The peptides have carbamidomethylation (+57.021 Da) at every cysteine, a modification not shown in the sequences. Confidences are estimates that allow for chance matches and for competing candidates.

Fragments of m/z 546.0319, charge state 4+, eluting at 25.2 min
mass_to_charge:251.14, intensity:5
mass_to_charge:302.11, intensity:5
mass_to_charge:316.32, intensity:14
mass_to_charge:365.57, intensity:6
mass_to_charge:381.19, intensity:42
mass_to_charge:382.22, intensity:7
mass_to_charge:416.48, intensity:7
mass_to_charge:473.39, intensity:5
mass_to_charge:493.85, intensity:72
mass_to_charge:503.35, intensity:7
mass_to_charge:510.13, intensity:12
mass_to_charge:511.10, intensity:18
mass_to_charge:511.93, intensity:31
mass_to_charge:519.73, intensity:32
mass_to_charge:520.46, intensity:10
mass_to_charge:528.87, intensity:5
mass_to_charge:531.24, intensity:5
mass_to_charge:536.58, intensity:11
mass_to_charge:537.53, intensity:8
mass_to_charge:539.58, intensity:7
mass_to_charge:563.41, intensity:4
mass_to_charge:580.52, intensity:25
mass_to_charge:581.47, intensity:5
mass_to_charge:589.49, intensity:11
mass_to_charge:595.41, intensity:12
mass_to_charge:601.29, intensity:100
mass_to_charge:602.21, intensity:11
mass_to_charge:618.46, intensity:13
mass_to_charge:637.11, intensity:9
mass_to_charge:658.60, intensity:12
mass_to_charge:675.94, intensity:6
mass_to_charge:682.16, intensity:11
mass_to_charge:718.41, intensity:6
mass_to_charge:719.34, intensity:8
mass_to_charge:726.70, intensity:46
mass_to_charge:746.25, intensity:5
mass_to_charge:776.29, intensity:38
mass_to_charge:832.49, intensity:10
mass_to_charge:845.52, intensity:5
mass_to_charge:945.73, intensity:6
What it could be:
  HAGDLHVTNVDIYKSDGIAR 99%
Formula: C94H149N29O31; Mass error: +0.5 ppm; Observed mass: 2180.098 Da; Residues the ladder does not order: G3-D4, L5-H6, N9-D11, G17-R20
Peaks accounted for:
mass_to_charge:251.14, intensity:5, ion:unknown
mass_to_charge:302.11, intensity:5, ion:unknown
mass_to_charge:316.32, intensity:14, ion:b6++
mass_to_charge:365.57, intensity:6, ion:unknown
mass_to_charge:381.19, intensity:42, ion:b4+
mass_to_charge:382.22, intensity:7, ion:b4+ M+1
mass_to_charge:416.48, intensity:7, ion:unknown
mass_to_charge:473.39, intensity:5, ion:unknown
mass_to_charge:493.85, intensity:72, ion:unknown
mass_to_charge:503.35, intensity:7, ion:unknown
mass_to_charge:510.13, intensity:12, ion:unknown
mass_to_charge:511.10, intensity:18, ion:unknown
mass_to_charge:511.93, intensity:31, ion:y9++ or y14-H2O+++
mass_to_charge:519.73, intensity:32, ion:unknown
mass_to_charge:520.46, intensity:10, ion:unknown
mass_to_charge:528.87, intensity:5, ion:unknown
mass_to_charge:531.24, intensity:5, ion:y5+
mass_to_charge:536.58, intensity:11, ion:unknown
mass_to_charge:537.53, intensity:8, ion:unknown
mass_to_charge:539.58, intensity:7, ion:unknown
mass_to_charge:563.41, intensity:4, ion:unknown
mass_to_charge:580.52, intensity:25, ion:b11++
mass_to_charge:581.47, intensity:5, ion:unknown
mass_to_charge:589.49, intensity:11, ion:b16+++
mass_to_charge:595.41, intensity:12, ion:y16-H2O+++ or y16-NH3+++
mass_to_charge:601.29, intensity:100, ion:y16+++
mass_to_charge:602.21, intensity:11, ion:unknown
mass_to_charge:618.46, intensity:13, ion:y6+
mass_to_charge:637.11, intensity:9, ion:b12++
mass_to_charge:658.60, intensity:12, ion:y18+++
mass_to_charge:675.94, intensity:6, ion:y12++
mass_to_charge:682.16, intensity:11, ion:y19+++
mass_to_charge:718.41, intensity:6, ion:b13++
mass_to_charge:719.34, intensity:8, ion:unknown
mass_to_charge:726.70, intensity:46, ion:y13++
mass_to_charge:746.25, intensity:5, ion:unknown
mass_to_charge:776.29, intensity:38, ion:y14++
mass_to_charge:832.49, intensity:10, ion:unknown
mass_to_charge:845.52, intensity:5, ion:unknown
mass_to_charge:945.73, intensity:6, ion:unknown

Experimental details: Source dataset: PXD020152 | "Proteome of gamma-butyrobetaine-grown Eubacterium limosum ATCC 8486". Source species: Eubacterium limosum. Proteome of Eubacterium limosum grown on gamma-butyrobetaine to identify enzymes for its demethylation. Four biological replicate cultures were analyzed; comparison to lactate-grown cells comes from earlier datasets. The sample: strain: ATCC 8486; genome: CP019962.1; material: cells; treatment: gamma-butyrobetaine as growth substrate; dose: 50 mM; medium: defined anaerobic low salt medium. Digested with trypsin. The instrument in this experiment was Orbitrap Fusion. Fragment m/z values are accurate only to about 0.5.